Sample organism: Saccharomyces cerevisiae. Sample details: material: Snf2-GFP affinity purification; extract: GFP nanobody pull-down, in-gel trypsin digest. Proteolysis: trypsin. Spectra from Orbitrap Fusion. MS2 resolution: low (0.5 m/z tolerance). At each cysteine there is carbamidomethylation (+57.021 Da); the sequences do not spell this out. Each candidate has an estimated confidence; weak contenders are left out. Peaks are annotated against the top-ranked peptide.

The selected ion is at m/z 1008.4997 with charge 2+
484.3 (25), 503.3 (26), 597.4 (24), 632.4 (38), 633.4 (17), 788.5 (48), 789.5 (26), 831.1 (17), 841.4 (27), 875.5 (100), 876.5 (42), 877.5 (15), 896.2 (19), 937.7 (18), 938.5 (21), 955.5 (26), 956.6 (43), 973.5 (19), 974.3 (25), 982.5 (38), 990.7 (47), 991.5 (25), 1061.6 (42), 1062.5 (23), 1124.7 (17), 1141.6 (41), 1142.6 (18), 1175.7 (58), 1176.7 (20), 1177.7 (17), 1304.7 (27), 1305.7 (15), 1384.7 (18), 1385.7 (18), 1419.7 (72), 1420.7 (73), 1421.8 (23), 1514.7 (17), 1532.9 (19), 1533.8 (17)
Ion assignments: 484.3 = b4 | 503.3 = y4 | 597.4 = b5 | 632.4 = y5 | 633.4 = y5 M+1 | 788.5 = y6 | 789.5 = y6 M+1 | 831.1 = y13(2+) | 841.4 = b7 | 875.5 = y7 | 876.5 = y7 M+1 | 938.5 = b8-NH3 | 955.5 = b8 | 1061.6 = y8 | 1062.5 = y8 M+1 | 1141.6 = b9 | 1142.6 = b9 M+1 | 1175.7 = y9 | 1176.7 = y9 M+1 | 1304.7 = y10 | 1305.7 = y10 M+1 | 1384.7 = b11 | 1385.7 = b11 M+1 | 1419.7 = y11 | 1420.7 = y11 M+1 | 1514.7 = y12-H2O | 1532.9 = y12 | 1533.8 = y12 M+1
Peptide matches:
1. ILEQIDENWSK[Formyl]EDLQK (confidence 0.90)
Bond coverage: 10 of 15
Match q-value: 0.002
Taxon: Saccharomyces cerevisiae
Neutral mass: 2014.985 Da
Order not fixed by the main ion series: I1-E3, D13-K16